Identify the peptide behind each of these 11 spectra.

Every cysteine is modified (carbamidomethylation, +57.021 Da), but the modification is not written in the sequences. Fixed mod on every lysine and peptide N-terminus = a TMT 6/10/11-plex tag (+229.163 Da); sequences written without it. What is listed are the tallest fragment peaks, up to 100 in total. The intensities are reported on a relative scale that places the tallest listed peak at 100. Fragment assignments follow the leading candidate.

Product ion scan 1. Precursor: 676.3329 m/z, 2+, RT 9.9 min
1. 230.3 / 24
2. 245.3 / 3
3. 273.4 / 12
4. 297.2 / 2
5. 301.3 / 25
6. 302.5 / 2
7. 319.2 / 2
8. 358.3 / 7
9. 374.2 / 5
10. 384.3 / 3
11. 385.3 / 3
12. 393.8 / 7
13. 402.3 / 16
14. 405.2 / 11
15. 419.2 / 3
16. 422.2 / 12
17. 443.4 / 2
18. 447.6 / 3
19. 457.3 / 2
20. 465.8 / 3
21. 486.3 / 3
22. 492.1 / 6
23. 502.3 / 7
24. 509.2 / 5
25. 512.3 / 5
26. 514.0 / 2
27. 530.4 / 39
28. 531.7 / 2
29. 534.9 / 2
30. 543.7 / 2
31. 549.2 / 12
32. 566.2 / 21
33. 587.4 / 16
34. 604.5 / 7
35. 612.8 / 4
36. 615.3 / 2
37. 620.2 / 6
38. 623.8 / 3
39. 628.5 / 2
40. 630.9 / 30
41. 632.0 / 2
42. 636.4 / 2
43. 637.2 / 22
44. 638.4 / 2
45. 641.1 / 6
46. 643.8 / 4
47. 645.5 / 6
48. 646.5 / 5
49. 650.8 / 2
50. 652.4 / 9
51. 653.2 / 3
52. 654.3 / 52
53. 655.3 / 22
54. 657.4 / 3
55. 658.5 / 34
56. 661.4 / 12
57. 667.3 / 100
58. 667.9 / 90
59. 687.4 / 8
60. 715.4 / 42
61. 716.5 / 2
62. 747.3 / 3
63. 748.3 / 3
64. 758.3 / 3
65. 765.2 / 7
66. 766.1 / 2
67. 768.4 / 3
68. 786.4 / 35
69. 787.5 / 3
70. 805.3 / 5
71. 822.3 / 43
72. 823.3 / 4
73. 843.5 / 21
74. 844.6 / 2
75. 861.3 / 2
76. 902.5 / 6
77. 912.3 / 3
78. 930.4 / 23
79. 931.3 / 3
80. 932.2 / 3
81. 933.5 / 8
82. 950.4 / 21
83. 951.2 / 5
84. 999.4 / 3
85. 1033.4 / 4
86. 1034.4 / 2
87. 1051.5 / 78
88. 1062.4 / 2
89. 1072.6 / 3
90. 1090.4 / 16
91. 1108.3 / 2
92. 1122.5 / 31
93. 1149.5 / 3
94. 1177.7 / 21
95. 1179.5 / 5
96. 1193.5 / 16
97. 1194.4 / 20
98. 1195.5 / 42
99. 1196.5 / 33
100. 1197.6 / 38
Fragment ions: y3 +CSR (422.2), y4 +S (509.2), y5 +G (566.2), y6 +A (637.2), y7 +Q (765.2), y8 +G (822.3), y9 +Q (950.4), y10 +T (1051.5), b1 +A (301.3), b2 +T (402.3), b3 +Q (530.4), b4 +G (587.4), b5 +Q (715.4), b6 +A (786.4), b7 +G (843.5), b8 +S (930.4), b9 +C (1090.4), y3-NH3 (405.2), y5-NH3 (549.2), y6-NH3 (620.2), y7-H2O (747.3), y8-NH3 (805.3), y10-H2O (1033.4), b2-H2O (384.3), b3-H2O (512.3), b6-H2O (768.4), a2 (374.2), a3 (502.3), a5 (687.4), a8 (902.5), a10 (1149.5), precursor-H2O++ (667.3), y6 isotope (638.4), b5 isotope (716.5), y7 isotope (766.1), b6 isotope (787.5), y8 isotope (823.3), b7 isotope (844.6), b8 isotope (931.3), y9 isotope (951.2)
Interpretation: ATQGQAGSCSR
Estimated confidence: confident
Species: Mus musculus

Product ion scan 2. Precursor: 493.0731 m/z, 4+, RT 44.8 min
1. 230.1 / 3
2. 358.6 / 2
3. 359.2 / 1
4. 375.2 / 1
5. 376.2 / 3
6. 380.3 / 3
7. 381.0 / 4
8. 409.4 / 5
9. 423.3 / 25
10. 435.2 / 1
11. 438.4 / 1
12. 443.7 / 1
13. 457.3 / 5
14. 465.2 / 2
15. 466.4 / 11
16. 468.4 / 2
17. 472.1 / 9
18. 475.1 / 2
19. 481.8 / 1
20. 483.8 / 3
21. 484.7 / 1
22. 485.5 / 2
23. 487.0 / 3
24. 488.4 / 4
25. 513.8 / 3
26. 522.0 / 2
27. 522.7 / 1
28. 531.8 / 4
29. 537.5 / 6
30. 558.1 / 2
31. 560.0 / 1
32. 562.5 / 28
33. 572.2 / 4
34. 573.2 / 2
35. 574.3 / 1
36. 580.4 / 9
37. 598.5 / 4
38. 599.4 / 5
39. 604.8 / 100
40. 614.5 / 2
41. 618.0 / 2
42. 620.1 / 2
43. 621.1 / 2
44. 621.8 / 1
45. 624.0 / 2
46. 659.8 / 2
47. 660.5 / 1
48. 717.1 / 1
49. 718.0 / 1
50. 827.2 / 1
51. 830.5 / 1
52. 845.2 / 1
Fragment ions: y1 +K (376.2), y2 +V (475.1), y3 +P (572.2), y5++ +PK (513.8), y6++ +P (562.5), b3++ +EKE (423.3), b4++ +P (472.1), b6+++ +PK (466.4), y3 isotope (573.2)
Interpretation: EKEPPKPVK selected as M+1
Estimated confidence: confident
Species: Mus musculus

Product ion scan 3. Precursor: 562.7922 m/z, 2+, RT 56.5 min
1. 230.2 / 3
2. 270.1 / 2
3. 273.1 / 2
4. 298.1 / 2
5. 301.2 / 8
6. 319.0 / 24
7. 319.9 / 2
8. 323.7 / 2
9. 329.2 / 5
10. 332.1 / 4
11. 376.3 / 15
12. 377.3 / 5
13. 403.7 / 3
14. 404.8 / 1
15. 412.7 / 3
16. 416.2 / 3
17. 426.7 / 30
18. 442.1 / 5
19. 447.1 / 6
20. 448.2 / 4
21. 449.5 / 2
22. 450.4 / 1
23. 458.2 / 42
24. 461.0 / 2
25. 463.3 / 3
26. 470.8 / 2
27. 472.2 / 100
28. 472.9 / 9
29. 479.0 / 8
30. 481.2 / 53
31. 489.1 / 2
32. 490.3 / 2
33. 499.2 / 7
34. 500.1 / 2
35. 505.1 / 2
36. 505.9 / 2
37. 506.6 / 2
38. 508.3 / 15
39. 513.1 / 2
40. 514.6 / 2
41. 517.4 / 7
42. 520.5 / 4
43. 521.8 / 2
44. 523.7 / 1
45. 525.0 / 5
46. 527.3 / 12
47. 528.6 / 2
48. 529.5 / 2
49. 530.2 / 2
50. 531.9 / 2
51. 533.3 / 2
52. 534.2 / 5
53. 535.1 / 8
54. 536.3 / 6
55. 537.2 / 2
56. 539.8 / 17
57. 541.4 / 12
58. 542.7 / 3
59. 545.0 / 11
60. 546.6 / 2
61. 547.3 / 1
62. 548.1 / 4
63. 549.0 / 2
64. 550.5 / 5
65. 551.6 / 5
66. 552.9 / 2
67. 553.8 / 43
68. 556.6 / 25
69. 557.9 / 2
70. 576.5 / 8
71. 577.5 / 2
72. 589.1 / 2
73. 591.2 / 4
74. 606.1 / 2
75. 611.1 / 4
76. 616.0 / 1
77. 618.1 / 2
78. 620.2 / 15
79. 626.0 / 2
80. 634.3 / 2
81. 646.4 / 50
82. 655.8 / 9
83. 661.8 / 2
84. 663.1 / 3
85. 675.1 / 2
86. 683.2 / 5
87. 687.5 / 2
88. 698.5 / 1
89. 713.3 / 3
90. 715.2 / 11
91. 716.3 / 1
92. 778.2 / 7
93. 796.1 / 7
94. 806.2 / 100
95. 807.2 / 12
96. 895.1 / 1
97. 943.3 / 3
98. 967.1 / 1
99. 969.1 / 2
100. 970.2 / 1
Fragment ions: y2 +HY (319.0), y3 +C (479.0), y5 +GF (683.2), b1 +V (329.2), b2 +L (442.1), b3 +G (499.2), b4 +F (646.4), b5 +C (806.2), b6++ +H (472.2), b3-H2O (481.2), a1 (301.2), precursor-H2O++ (553.8), b3 isotope (500.1), b5 isotope (807.2)
Interpretation: VLGFCHY
Estimated confidence: confident
Species: Mus musculus

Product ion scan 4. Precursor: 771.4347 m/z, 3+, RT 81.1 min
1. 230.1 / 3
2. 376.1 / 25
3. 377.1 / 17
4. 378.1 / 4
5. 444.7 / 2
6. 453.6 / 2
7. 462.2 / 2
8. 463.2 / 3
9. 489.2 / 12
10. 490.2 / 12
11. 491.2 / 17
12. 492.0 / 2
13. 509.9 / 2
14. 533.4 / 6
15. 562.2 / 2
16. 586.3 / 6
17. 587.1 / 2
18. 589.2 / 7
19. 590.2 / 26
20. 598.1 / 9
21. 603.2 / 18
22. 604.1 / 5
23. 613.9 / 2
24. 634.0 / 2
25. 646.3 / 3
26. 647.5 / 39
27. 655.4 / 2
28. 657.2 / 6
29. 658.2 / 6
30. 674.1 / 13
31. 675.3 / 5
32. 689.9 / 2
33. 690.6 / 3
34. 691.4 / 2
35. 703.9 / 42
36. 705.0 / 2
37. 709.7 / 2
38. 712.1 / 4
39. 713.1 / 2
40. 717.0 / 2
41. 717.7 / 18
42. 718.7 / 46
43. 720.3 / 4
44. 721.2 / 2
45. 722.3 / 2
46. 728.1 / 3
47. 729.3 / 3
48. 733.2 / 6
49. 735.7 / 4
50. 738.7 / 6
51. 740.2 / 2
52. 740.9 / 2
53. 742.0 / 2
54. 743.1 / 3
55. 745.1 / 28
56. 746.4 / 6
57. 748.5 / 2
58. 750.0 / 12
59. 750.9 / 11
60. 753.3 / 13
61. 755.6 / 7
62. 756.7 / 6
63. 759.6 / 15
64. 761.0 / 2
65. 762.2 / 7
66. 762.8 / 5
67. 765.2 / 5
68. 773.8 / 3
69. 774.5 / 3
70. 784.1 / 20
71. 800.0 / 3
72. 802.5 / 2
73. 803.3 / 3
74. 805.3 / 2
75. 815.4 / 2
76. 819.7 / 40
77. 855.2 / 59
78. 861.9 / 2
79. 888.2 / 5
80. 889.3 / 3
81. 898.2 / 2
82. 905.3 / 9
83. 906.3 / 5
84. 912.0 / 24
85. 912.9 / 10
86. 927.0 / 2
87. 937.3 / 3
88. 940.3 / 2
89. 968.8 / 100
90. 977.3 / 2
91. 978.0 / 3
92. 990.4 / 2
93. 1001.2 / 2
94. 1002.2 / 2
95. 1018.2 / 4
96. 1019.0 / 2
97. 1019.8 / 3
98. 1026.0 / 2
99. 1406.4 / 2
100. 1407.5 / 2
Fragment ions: y1 +K (376.1), y2 +L (489.2), y3 +N (603.2), y4 +A (674.1), y5 +A (745.1), y6 +C (905.3), y11++ (762.8), b8++ (598.1), b9++ +V (647.5), b10++ +I (703.9), b11++ +C (784.1), b12++ +A (819.7), b13++ +A (855.2), b14++ +N (912.0), b15++ +L (968.8), y4-NH3 (657.2), b2-H2O (462.2), y3 isotope (604.1), y4 isotope (675.3), y6 isotope (906.3)
Interpretation: HLPLPYDEVICAANLK selected as M+1
Estimated confidence: confident
Species: Mus musculus

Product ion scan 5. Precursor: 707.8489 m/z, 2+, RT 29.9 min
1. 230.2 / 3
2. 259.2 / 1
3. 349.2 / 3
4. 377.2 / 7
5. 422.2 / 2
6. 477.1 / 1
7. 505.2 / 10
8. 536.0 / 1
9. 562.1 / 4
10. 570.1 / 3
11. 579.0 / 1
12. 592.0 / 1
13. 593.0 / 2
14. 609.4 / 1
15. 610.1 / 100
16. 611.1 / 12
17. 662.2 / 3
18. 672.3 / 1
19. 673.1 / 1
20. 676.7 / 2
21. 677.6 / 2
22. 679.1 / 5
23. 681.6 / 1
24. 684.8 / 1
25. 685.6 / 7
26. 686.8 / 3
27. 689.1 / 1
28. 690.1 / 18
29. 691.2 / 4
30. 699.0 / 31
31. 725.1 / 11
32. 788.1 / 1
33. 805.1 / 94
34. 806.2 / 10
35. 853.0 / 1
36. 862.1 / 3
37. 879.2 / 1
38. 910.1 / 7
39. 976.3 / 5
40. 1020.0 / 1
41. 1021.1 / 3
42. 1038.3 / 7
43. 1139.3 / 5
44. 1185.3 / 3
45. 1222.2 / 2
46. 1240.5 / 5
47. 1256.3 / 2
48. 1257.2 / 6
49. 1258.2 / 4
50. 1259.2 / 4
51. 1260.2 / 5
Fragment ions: y5 (610.1), y6 +N(deam) (725.1), y8 +GQ (910.1), y9 +Q (1038.3), b1 +F (377.2), b2 +Q (505.2), b3 +G (562.1), b4 +Q (690.1), b5 +N(deam) (805.1), b6 +G (862.1), b7 +N (976.3), b8 +Y (1139.3), b9 +T (1240.5), y9-NH3 (1021.1), a1 (349.2), a4 (662.2), precursor-H2O++ (699.0), y5 isotope (611.1), b4 isotope (691.2), b5 isotope (806.2)
Interpretation: FQGQN(deam)GNYTR
Estimated confidence: confident
Species: Mus musculus

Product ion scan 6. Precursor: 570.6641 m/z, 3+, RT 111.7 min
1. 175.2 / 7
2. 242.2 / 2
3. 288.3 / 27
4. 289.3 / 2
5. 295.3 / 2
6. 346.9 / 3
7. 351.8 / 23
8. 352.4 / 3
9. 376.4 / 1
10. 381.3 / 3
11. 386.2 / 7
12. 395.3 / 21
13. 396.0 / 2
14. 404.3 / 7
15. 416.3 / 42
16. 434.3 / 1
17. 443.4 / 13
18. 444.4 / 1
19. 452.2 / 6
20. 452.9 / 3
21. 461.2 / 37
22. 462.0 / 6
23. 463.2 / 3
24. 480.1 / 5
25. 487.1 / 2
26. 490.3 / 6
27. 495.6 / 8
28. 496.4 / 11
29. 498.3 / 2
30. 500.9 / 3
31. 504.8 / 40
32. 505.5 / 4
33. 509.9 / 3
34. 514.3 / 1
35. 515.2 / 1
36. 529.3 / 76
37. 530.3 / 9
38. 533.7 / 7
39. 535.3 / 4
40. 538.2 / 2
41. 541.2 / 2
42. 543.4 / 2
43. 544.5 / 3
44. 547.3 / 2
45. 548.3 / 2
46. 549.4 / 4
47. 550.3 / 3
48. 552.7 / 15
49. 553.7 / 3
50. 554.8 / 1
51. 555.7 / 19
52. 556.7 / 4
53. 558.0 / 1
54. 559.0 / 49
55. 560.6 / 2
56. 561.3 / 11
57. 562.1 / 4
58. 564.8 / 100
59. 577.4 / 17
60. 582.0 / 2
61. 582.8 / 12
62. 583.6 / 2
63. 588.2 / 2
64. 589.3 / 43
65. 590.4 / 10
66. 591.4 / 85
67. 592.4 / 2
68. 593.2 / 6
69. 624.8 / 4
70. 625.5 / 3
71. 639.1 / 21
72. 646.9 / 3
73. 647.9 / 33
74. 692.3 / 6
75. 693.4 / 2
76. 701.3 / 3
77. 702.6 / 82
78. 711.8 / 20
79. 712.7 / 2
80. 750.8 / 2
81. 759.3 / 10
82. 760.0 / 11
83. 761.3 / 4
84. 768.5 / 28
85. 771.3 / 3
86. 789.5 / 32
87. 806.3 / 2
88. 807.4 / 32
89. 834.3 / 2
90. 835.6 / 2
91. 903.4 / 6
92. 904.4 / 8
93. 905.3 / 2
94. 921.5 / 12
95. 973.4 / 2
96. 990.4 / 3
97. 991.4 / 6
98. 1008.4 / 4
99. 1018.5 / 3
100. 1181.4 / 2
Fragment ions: y1 +R (175.2), y2 +I (288.3), y3 +Q (416.3), y4 +L (529.3), y6 +N(deam)Y (807.4), y6++ (404.3), y7 +N (921.5), y7++ (461.2), y8 +S (1008.4), y8++ (504.8), b2 +FI (490.3), b3 +V (589.3), b4 +L (702.6), b4++ (351.8), b5 +S (789.5), b6 +N (903.4), b7 +N(deam) (1018.5), b7++ (509.9), b8++ +Y (591.4), b9++ +L (647.9), b10++ +Q (711.8), b11++ +I (768.5), b6-H2O++ (443.4), b9-H2O++ (639.1), b11-H2O++ (759.3), b5++ or y6-H2O++ (395.3), y9-H2O++ or y9-NH3++ (552.7), y9++ or a3 (561.3), b8-H2O++ or b8-NH3++ (582.8), precursor-H2O+++ (564.8), y4 isotope (530.3), b3 isotope (590.4)
Interpretation: FIVLSNN(deam)YLQIR
Estimated confidence: fairly confident
Species: Mus musculus

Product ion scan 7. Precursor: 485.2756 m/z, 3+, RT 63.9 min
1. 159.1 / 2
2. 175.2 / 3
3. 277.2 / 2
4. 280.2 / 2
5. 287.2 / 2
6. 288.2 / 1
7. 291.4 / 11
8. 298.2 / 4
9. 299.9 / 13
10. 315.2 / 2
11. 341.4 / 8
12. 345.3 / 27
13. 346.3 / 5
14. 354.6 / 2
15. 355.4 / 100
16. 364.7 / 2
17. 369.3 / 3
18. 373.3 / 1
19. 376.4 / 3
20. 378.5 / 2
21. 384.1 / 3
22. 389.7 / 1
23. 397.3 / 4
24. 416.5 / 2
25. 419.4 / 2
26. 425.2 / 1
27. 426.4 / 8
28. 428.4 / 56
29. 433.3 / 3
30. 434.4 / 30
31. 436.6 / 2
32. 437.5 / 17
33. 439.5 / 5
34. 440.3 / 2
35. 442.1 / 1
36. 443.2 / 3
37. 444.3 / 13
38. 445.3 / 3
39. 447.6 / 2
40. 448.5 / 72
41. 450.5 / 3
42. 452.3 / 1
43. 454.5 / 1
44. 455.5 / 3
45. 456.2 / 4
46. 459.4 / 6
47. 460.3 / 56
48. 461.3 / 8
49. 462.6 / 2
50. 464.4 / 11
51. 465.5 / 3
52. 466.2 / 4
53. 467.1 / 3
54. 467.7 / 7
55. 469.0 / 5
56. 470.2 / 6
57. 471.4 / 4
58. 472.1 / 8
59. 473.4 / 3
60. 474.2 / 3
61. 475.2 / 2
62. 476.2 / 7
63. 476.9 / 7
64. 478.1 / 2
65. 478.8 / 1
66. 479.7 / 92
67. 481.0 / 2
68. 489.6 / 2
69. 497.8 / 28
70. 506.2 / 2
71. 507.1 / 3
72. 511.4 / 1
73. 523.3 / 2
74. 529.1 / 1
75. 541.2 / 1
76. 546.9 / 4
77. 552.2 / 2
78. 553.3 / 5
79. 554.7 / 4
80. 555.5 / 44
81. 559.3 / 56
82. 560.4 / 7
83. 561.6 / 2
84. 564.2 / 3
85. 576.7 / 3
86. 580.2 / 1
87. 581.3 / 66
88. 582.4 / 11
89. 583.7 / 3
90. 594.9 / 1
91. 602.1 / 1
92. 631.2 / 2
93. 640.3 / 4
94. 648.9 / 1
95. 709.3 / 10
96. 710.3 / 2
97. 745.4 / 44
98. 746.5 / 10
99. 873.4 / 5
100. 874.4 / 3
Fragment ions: y1 +R (175.2), y3 +GI (345.3), y4 +N(deam) (460.3), y5 +V (559.3), y6 +W (745.4), y7 +Q (873.4), y7++ (437.5), b2 +TL (444.3), b3 +H (581.3), b3++ (291.4), b4 +Q (709.3), b4++ (355.4), b5++ +W (448.5), b6++ +V (497.8), b7++ +N(deam) (555.5), b9++ +GI (640.3), y4-NH3 (443.2), precursor-H2O+++ (479.7), imm. W (159.1), b2 isotope (445.3), y4 isotope (461.3), y5 isotope (560.4), b3 isotope (582.4), b4 isotope (710.3), y6 isotope (746.5), y7 isotope (874.4)
Interpretation: TLHQWVN(deam)GIR
Estimated confidence: confident
Species: Mus musculus

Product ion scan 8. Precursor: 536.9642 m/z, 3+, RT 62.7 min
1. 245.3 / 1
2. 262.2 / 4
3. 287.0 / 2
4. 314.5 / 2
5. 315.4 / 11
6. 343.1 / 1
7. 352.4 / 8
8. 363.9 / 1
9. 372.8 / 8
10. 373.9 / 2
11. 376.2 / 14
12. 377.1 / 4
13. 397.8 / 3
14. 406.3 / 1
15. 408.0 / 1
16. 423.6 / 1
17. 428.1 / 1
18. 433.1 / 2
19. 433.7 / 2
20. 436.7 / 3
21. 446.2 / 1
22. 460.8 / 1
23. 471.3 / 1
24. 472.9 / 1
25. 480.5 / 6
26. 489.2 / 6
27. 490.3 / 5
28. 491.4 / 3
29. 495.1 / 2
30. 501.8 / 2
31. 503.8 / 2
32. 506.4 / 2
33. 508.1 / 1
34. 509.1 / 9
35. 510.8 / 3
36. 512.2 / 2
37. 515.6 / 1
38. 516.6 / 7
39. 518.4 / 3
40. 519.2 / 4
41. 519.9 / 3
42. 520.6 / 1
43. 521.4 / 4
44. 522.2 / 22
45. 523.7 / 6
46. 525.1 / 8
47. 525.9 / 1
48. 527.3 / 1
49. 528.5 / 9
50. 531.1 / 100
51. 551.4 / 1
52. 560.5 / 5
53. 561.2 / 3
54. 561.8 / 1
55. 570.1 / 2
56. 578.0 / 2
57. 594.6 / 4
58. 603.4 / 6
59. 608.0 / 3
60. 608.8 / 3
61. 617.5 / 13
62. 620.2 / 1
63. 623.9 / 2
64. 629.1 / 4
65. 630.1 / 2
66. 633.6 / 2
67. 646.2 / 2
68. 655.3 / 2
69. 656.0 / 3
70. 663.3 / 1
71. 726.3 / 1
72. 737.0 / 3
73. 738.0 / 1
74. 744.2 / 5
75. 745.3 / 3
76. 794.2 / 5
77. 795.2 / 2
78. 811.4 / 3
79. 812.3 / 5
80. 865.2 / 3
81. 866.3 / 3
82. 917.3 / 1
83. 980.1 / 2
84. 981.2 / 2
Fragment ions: y1 +K (376.2), y2 +L (489.2), y4++ +GT(-h2o) (315.4), y5 +D (744.2), y5++ (372.8), y7++ +GA (436.7), b5 (794.2), b6 +A (865.2), b10++ (617.5), precursor-H2O+++ (531.1), y1 isotope (377.1), y5 isotope (745.3), b5 isotope (795.2)
Interpretation: LFSCGADGT(-h2o)LK
Estimated confidence: fairly confident
Species: Mus musculus

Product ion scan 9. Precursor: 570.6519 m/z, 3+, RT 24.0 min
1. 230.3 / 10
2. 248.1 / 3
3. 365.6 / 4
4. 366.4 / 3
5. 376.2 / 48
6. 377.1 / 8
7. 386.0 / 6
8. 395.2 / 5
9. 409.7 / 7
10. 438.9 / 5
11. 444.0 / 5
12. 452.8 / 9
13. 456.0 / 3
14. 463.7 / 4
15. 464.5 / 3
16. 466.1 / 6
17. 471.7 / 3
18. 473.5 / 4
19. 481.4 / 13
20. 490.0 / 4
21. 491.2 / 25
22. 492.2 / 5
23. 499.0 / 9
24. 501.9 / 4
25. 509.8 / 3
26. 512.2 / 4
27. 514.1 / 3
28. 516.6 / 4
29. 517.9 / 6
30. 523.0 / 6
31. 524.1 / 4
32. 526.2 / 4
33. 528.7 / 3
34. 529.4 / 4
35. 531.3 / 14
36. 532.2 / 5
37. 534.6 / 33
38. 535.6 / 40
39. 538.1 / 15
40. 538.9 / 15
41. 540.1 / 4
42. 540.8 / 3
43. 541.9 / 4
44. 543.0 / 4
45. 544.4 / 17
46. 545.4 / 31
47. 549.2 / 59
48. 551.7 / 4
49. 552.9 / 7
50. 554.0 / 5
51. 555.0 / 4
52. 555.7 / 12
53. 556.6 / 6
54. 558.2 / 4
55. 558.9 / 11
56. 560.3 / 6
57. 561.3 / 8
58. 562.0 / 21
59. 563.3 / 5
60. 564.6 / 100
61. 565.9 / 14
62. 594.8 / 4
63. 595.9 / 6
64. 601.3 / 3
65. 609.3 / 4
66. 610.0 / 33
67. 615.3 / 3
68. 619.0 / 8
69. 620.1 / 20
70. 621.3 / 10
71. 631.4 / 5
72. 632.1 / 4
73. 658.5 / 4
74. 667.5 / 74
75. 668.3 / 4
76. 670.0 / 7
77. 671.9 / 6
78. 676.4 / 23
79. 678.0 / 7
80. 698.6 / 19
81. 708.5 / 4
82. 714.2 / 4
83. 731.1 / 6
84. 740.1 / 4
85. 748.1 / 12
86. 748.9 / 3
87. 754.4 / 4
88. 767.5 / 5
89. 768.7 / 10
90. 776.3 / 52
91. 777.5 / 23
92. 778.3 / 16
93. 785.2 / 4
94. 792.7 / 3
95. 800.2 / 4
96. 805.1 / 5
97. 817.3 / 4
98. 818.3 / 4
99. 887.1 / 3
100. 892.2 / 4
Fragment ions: y1 +K (376.2), y2 +D (491.2), y3 +E (620.1), y4 +Q (748.1), b1 +R (386.0), b5 (817.3), b6++ +S (452.8), b7++ +G (481.4), b8++ +Q (545.4), b9++ +E (610.0), b10++ +D (667.5), precursor-H2O+++ (564.6), y1 isotope (377.1), y2 isotope (492.2), y3 isotope (621.3), y4 isotope (748.9)
Interpretation: RFVGQSGQEDK selected as M+1
Estimated confidence: confident
Species: Mus musculus

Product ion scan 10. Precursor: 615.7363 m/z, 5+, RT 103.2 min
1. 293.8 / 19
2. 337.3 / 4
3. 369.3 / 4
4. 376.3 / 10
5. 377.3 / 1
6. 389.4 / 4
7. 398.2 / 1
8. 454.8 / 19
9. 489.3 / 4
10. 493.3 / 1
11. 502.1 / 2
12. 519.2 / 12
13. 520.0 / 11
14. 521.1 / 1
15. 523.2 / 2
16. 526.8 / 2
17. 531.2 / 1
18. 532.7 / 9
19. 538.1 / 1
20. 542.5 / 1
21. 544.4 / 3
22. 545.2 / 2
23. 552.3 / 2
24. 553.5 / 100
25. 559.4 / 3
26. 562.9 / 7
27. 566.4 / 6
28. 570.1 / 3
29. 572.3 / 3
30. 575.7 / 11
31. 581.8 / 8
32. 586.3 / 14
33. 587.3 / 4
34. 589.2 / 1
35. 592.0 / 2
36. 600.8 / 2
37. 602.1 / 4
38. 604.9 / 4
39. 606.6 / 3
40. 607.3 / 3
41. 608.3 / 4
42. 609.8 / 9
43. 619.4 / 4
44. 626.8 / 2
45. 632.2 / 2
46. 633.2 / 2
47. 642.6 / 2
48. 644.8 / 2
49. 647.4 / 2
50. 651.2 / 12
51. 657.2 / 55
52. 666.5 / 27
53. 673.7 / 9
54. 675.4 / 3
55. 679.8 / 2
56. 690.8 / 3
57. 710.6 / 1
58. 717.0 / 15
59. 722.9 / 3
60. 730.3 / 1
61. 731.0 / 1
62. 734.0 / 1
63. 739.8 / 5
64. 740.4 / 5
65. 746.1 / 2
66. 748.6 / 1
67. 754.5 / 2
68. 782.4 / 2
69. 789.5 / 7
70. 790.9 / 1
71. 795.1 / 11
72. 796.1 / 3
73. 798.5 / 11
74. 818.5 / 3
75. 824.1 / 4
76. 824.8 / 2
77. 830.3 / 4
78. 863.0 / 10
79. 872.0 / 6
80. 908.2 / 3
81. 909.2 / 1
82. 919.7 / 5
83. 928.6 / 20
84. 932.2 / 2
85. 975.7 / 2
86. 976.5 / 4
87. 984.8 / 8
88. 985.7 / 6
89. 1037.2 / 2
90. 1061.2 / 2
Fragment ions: y1 +K (376.3), y2 +L (489.3), y3 +P (586.3), y3++ (293.8), y8++ (553.5), y9++ +I (609.8), y10++ +L (666.5), y15++ (975.7), b12++ (798.5), b14++ +FL (928.6), b15++ +I (984.8), b13-H2O++ (863.0), y1 isotope (377.3), y3 isotope (587.3)
Interpretation: ESVSYLESQQNTFLIPTSFSPLK selected as M+1
Estimated confidence: confident
Species: Mus musculus

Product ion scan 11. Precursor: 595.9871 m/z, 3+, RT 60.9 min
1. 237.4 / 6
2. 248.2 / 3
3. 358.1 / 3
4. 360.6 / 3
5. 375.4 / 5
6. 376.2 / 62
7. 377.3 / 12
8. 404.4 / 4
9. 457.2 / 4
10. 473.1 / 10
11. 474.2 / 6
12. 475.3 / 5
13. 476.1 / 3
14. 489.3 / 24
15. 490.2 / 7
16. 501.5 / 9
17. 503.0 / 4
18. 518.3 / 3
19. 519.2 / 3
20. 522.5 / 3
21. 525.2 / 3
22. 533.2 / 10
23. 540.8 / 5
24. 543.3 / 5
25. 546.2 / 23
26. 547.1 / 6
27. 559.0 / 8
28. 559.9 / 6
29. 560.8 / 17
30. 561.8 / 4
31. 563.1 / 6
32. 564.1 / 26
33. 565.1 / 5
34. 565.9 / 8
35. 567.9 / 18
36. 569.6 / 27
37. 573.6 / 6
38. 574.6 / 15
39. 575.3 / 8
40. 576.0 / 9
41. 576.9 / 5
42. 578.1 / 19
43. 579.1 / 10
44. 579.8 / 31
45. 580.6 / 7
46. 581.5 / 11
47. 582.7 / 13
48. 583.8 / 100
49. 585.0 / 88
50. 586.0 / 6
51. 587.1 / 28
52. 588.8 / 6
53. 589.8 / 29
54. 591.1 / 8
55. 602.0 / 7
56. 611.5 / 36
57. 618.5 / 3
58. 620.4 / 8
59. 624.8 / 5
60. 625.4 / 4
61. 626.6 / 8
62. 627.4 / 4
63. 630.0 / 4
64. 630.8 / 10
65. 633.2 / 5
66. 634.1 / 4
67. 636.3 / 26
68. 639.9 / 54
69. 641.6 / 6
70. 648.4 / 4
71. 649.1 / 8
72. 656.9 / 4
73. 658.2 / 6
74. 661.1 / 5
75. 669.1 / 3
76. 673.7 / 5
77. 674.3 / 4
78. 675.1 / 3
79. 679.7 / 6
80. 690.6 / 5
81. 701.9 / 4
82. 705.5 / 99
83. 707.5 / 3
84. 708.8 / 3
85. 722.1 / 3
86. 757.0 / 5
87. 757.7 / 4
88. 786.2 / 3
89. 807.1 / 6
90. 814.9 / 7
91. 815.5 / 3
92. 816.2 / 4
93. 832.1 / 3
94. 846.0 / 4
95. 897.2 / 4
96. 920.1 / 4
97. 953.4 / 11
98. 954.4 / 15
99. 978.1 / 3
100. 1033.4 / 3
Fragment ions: y1 +K (376.2), y2 +L (489.3), y3 +G (546.2), y9++ (564.1), b6 (815.5), b8++ +YS (533.2), b11++ +SSG (649.1), b12++ +L (705.5), b9-H2O++ (567.9), b10-H2O++ (611.5), b11-H2O++ (639.9), precursor-H2O+++ (589.8), y1 isotope (377.3), y2 isotope (490.2), y3 isotope (547.1)
Interpretation: QEDGGVYSSSGLK selected as M+1
Estimated confidence: confident
Species: Mus musculus

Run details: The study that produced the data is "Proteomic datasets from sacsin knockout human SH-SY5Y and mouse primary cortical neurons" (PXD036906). The sample material stems from Mus musculus. Lysates acetone precipitated, reduced, alkylated, trypsin digested, TMT labelled and mixed, high pH reversed-phase fractionated into 24 concatenated fractions; nanoLC C18 on Orbitrap Fusion Lumos in SPS-MS3 mode. Proteins were proteolysed with trypsin. Fragmentation: CID. Fragment m/z values are accurate only to about 0.5.